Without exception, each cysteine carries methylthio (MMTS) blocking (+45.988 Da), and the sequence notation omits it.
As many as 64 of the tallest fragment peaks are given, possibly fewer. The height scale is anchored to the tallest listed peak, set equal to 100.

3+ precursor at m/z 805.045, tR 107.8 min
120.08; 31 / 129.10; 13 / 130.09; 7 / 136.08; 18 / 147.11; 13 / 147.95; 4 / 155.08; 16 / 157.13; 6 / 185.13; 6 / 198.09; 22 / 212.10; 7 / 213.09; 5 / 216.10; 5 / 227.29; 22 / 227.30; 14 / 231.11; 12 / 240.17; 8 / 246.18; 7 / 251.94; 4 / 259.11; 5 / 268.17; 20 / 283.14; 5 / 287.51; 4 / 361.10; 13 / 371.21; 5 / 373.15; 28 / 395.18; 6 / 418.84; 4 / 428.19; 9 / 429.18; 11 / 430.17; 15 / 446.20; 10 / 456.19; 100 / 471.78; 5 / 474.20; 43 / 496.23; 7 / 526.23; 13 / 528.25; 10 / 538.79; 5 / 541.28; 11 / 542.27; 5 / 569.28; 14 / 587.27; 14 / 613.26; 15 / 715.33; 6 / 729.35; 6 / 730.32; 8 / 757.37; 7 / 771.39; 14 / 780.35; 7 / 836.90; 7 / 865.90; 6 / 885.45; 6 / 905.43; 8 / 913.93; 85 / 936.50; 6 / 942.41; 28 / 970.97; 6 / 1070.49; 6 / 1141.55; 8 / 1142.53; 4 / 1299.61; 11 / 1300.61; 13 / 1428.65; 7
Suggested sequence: [-17.0265]-QFNTIPGLMEGTAKPDYATCVK
Conf.: confident
Modifications: cyclisation to pyroglutamate on the N-terminus
Chemical formula: C106H165N25O33S3
Neutral mass: 2412.113 Da
Annotation:
120.08; 31 [imm. F] / 129.10; 13 [y1-H2O] / 130.09; 7 [y1-NH3] / 136.08; 18 [imm. Y] / 147.11; 13 [y1] / 147.95; 4 [unassigned] / 155.08; 16 [int(PG)] / 157.13; 6 [unassigned] / 185.13; 6 [unassigned] / 198.09; 22 [int(NT-H2O)] / 212.10; 7 [unassigned] / 213.09; 5 [int(PD)] / 216.10; 5 [int(NT)] / 227.29; 22 [unassigned] / 227.30; 14 [unassigned] / 231.11; 12 [a2] / 240.17; 8 [unassigned] / 246.18; 7 [y2] / 251.94; 4 [unassigned] / 259.11; 5 [b2] / 268.17; 20 [int(IPG)] / 283.14; 5 [unassigned] / 287.51; 4 [unassigned] / 361.10; 13 [unassigned] / 371.21; 5 [unassigned] / 373.15; 28 [b3] / 395.18; 6 [y3] / 418.84; 4 [unassigned] / 428.19; 9 [unassigned] / 429.18; 11 [unassigned] / 430.17; 15 [unassigned] / 446.20; 10 [a4] / 456.19; 100 [b4-H2O] / 471.78; 5 [unassigned] / 474.20; 43 [b4] / 496.23; 7 [y4] / 526.23; 13 [unassigned] / 528.25; 10 [int(PGLME)] / 538.79; 5 [unassigned] / 541.28; 11 [unassigned] / 542.27; 5 [unassigned] / 569.28; 14 [b5-H2O] / 587.27; 14 [unassigned] / 613.26; 15 [unassigned] / 715.33; 6 [unassigned] / 729.35; 6 [unassigned] / 730.32; 8 [y6] / 757.37; 7 [unassigned] / 771.39; 14 [unassigned] / 780.35; 7 [y14²⁺] / 836.90; 7 [y15²⁺] / 865.90; 6 [unassigned] / 885.45; 6 [unassigned] / 905.43; 8 [y17-NH3²⁺] / 913.93; 85 [y17²⁺] / 936.50; 6 [unassigned] / 942.41; 28 [y8] / 970.97; 6 [unassigned] / 1070.49; 6 [unassigned] / 1141.55; 8 [y10] / 1142.53; 4 [unassigned] / 1299.61; 11 [y12] / 1300.61; 13 [y12 M+1] / 1428.65; 7 [y13]

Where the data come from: The biological source of the sample is Arabidopsis thaliana. Experimental condition: strain: Col-0; material: seedlings, 7-day-old; extract: streptavidin pull-down of biotinylated proteins, on-bead trypsin digest. Enzyme used for proteolysis: trypsin. For these measurements the instrument was Orbitrap Exploris 480 and fragmentation was done by HCD.